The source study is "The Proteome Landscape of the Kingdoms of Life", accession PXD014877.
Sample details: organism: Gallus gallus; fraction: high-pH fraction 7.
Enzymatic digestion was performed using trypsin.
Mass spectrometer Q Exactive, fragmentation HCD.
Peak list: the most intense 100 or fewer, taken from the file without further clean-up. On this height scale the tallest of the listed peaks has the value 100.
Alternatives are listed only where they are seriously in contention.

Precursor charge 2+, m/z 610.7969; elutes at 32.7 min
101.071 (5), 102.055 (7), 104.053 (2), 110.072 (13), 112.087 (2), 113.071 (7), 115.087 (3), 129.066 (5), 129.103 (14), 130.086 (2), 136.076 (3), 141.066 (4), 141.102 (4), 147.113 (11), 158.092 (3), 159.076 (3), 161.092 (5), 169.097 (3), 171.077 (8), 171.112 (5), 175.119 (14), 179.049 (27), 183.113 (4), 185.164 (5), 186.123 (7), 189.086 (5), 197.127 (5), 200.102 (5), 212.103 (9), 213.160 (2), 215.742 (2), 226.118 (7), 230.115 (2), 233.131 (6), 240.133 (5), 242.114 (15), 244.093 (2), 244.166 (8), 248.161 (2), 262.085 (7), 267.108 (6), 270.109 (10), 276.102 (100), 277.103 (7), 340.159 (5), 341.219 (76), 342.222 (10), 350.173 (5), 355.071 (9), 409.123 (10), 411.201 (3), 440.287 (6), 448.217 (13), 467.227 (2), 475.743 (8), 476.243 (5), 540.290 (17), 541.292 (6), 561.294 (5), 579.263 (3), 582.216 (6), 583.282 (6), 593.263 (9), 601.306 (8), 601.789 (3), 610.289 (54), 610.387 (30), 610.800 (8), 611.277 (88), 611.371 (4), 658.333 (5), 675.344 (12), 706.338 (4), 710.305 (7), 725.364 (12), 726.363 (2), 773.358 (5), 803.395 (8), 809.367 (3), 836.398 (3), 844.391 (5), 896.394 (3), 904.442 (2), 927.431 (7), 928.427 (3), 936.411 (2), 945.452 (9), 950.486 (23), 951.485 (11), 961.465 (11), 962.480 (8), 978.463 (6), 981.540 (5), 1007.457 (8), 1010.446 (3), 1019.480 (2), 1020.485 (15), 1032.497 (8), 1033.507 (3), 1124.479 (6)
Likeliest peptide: TSAGTQNLSADR (0.90)
Chemical formula: C47H81N17O21; Theoretical neutral mass: 1219.5793 Da; Explained intensity: 13%; Bond coverage: 8 of 11; Termini: one end was not made by the enzyme; Stretches of unproven order: T1-S2, S9-D11
Peak annotations: 101.071 -> imm. Q, 112.087 -> imm. R-NH3, 158.092 -> y1-NH3, 161.092 -> a2, 171.077 -> b2-H2O, 175.119 -> y1, 189.086 -> b2, 242.114 -> b3-H2O, 448.217 -> y4, 561.294 -> y5, 601.789 -> prec-H2O++, 675.344 -> y6, 803.395 -> y7, 904.442 -> y8, 961.465 -> y9, 1032.497 -> y10, 1033.507 -> y10 iso1